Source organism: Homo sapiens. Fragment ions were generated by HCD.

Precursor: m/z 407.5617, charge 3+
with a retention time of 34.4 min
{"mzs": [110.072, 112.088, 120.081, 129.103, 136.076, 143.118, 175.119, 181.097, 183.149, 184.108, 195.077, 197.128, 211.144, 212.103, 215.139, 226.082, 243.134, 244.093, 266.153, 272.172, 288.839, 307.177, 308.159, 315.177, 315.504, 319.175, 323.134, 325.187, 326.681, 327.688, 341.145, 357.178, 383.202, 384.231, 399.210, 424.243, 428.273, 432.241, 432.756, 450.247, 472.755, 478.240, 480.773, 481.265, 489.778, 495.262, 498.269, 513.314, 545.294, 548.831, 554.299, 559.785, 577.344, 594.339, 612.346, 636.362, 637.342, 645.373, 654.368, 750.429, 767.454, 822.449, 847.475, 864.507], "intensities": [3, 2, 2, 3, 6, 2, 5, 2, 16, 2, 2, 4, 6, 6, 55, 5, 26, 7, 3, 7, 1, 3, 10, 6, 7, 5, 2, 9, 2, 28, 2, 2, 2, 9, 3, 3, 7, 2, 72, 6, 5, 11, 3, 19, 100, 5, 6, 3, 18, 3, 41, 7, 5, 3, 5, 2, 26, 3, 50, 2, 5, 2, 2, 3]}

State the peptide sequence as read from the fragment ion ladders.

The neutral mass calculated from the precursor m/z 407.5617 and charge 3+ is 1219.663 Da.

Series: y; read from: C-terminus; start: water plus a proton (19.018):
y1 175.119: +156.101 = R
y2 272.172: +97.053 = P
y3 428.273: +156.101 = R
y5 654.368: +226.095 = tentatively E + P, order unknown
y6 767.454: +113.086 = L/I
y7 864.507: +97.053 = P
From: last y ion; to: whole peptide (MH+); difference: 356.16 = a gap that this step does not resolve

b ladder, starting at 1.007 for a proton, read from the N-terminus:
b2 243.134: +242.127 = tentatively E + L/I, or K + N, order unknown
b3 357.178: +114.044 = N

Together the steps give [242.127 Da]NPL[226.095 Da]RPR, with each open stretch written as its mass. Any L could be I.

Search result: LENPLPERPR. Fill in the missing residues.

242.127 = LE (calculated 242.127)
226.095 = PE (calculated 226.095)
Calculated mass 1219.667 Da; observed 1219.663 Da.

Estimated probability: 0.99
Ions assigned: 112.088: Imm-R-NH3, 175.119: y1, 183.149: int PL-CO, 184.108: int NP-CO, 211.144: int PL, 212.103: int NP, 215.139: a2, 226.082: int EN-H2O, 243.134: b2, 244.093: int EN, 272.172: y2, 288.839: y7(3+), 319.175: y5-NH3(2+), 323.134: int ENP-H2O, 325.187: int NPL, 327.688: y5(2+), 341.145: int ENP, 357.178: b3, 383.202: int PER, 384.231: y6(2+), 424.243: y7-NH3(2+), 428.273: y3, 432.756: y7(2+), 480.773: y8-H2O(2+), 481.265: y8-NH3(2+), 489.778: y8(2+), 545.294: y9-H2O(2+), 554.299: y9(2+), 636.362: y5-H2O, 637.342: y5-NH3, 654.368: y5, 750.429: y6-NH3, 767.454: y6, 847.475: y7-NH3, 864.507: y7